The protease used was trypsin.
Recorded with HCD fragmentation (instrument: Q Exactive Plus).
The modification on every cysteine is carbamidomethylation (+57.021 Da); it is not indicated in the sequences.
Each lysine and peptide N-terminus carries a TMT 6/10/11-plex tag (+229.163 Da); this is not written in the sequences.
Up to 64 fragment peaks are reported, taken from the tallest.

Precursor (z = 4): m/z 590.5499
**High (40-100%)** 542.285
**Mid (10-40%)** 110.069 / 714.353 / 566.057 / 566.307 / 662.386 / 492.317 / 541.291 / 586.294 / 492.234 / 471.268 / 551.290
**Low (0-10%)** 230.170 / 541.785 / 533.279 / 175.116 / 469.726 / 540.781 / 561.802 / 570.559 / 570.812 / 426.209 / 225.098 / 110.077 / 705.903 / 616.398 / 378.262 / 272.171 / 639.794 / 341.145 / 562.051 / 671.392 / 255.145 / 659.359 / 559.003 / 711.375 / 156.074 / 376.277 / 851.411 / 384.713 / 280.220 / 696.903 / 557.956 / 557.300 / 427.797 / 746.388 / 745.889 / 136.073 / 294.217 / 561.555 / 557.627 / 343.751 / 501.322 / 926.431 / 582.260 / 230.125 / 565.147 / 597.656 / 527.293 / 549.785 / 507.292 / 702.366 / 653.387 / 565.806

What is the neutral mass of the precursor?
2358.170 Da, from (m/z − 1.00728) × 4.

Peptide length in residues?
16 amino acid residues.

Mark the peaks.
272.171 = y_2 +PR, 471.268 = y_4 +AQ, 586.294 = y_5 +D, 714.353 = y_6 +Q, 851.411 = y_7 +H, 426.209 = y_7++, 469.726 = y_8++ +S, 639.794 = y_11++ +PQD, 294.217 = b_1++ +K, 343.751 = b_2++ +V, 711.375 = b_8++, 255.145 = y_2-NH3, 582.260 = y_10-H2O++, 378.262 = b_3-H3PO4++, 427.797 = b_4-H3PO4++, 492.317 = b_5-H3PO4++, 662.386 = b_8-H3PO4++, 702.366 = b_8-H2O++, 705.903 = b_9-H3PO4++, 745.889 = b_9-H2O++, 566.057 = precursor-H3PO4++++, 341.145 = internal PQD, 110.069 = immonium H, 230.170 = cleaved tag, 566.307 = precursor-H3PO4++++ M+1, 746.388 = b_9-H2O++ M+1

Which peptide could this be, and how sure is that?
  KVS(+79.97)VEPQDSHQDAQPR	very strong

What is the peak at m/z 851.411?
m/z 851.411, ion y_7, the last 7 residues (HQDAQPR), charge 1+.

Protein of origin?
Solute carrier organic anion transporter family member 2B1 (Slco2b1, Q8BXB6), residues 19 to 34.

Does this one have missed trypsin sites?
Yes: after K1 (1 in all).